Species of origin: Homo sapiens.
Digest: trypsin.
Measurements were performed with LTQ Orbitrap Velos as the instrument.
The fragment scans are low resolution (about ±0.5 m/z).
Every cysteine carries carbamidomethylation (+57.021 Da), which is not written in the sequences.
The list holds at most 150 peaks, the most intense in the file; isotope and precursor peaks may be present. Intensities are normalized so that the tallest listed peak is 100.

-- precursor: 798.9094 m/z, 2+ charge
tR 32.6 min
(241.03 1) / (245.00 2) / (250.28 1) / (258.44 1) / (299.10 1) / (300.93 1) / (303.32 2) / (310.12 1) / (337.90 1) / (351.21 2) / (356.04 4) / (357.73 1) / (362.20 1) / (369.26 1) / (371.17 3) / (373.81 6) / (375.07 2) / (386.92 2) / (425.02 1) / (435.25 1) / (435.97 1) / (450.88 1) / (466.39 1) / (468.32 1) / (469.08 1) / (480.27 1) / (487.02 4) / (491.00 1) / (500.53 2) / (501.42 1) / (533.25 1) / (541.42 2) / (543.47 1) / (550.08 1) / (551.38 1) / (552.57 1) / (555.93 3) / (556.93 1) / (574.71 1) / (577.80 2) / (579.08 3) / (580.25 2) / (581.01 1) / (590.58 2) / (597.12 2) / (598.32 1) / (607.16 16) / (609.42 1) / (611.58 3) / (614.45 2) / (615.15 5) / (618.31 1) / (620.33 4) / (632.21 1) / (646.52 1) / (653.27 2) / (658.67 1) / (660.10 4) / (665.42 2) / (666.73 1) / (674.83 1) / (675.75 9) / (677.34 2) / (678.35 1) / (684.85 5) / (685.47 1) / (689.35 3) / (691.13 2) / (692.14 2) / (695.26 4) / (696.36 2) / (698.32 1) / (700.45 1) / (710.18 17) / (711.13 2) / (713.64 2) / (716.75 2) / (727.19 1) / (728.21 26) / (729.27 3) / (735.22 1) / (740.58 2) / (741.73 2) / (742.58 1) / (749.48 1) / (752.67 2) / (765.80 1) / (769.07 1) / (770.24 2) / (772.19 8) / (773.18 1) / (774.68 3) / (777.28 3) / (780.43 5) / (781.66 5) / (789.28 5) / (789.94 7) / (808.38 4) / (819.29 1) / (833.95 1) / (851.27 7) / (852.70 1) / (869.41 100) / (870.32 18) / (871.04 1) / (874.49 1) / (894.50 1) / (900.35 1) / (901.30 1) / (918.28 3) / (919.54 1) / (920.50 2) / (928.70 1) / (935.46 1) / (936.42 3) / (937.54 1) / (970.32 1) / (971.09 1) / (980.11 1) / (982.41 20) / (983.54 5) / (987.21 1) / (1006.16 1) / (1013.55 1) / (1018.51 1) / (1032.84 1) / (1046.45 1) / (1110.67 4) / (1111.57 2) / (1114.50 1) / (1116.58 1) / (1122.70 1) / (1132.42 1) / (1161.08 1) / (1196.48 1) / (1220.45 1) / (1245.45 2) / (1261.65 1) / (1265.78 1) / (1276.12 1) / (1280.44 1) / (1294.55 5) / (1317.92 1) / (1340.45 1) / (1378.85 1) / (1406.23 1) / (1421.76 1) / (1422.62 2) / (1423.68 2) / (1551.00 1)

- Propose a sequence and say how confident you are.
  [+42.0106]-ADEEKLPPGWEKR, firm

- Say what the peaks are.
  772.19 (y6), 869.41 (y7), 982.41 (y8), 1110.67 (y9), 555.93 (y9++), 620.33 (y10++), 684.85 (y11++), 487.02 (b4), 615.15 (b5), 728.21 (b6), 1294.55 (b11), 1422.62 (b12), 851.27 (y7-H2O), 675.75 (y11-H2O++), 597.12 (b5-H2O), 710.18 (b6-H2O), 808.38 (b7-NH3), 789.94 (p-H2O++), 729.27 (b6 13C), 773.18 (y6 13C), 870.32 (y7 13C), 983.54 (y8 13C), 1111.57 (y9 13C), 1423.68 (b12 13C)

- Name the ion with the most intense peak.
  The annotation at m/z 869.41 is y7, which stands for the last 7 residues (PPGWEKR), charge 1+.

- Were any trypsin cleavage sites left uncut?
  It contains 2, located after K5 and K12.

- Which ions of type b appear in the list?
  b4, b5, b6, b11 and b12.